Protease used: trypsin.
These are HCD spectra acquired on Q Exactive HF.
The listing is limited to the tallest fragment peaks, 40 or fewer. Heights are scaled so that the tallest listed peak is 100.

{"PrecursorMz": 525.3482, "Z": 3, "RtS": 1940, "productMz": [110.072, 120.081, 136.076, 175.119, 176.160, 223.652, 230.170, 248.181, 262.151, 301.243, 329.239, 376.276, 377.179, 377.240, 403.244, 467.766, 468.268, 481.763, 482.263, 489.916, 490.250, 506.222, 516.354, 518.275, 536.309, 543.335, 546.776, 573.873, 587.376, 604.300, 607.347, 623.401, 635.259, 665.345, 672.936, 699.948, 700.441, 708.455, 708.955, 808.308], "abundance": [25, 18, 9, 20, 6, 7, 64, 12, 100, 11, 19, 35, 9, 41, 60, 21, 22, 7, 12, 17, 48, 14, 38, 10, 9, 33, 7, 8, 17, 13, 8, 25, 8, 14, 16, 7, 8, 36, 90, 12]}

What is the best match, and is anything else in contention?
[TMT6plex]-VVDLANK[TMT6plex]K[TMT6plex]
Posterior probability: 0.98

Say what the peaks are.
230.170 intact tag; 301.243 a1; 329.239 b1; 376.276 y1; 516.354 y5 2+; 543.335 b3; 623.401 y7 2+

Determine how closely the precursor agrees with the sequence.
Theoretical m/z 525.3463; mass error +3.6 ppm.